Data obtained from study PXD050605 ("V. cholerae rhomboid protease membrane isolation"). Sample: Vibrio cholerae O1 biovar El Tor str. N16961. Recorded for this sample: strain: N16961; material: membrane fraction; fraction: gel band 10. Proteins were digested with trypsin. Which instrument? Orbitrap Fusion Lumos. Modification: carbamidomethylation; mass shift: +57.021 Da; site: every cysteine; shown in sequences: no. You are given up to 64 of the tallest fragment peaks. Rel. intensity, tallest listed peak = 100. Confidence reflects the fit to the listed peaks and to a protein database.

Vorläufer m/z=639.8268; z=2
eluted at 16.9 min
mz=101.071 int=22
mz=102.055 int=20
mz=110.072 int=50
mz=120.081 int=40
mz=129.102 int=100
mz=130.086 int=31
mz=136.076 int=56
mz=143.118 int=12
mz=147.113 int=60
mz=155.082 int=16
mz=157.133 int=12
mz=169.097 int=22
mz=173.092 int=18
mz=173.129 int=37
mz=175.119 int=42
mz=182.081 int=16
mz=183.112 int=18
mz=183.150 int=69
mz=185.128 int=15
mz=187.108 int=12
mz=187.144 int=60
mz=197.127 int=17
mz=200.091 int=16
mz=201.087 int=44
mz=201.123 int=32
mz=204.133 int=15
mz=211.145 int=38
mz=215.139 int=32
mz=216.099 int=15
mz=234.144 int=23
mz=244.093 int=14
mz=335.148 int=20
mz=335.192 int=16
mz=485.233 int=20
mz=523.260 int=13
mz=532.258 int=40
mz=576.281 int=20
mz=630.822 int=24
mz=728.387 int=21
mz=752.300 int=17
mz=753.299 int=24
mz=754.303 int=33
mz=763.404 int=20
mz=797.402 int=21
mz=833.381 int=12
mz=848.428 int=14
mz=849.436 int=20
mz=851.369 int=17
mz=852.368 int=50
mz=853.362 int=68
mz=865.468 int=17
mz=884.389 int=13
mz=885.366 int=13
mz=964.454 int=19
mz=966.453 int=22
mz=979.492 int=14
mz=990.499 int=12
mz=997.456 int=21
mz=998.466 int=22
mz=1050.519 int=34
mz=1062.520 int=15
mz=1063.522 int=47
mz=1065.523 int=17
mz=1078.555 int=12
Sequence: AEVNHFVFTSK - confident
Modified residues: none
Elemental formula: C59H87N15O17
Calculated monoisotopic mass: 1277.6404 Da
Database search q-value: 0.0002
Protein: Beta sliding clamp (dnaN, Q9KVX5)
Position in protein: 225-235
Organism: Vibrio cholerae
Measured neutral mass: 1277.639 Da
Identified fragments:
m/z 147.113: y1
m/z 234.144: y2
m/z 335.192: y3
m/z 728.387: y6
m/z 865.468: y7
m/z 979.492: y8
m/z 1078.555: y9
m/z 201.087: b2
m/z 797.402: b7
m/z 523.260: b9 2+
m/z 129.102: y1-H2O
m/z 130.086: y1-NH3
m/z 848.428: y7-NH3
m/z 173.092: a2
m/z 630.822: precursor-H2O 2+
m/z 102.055: immonium E
m/z 110.072: immonium H
m/z 120.081: immonium F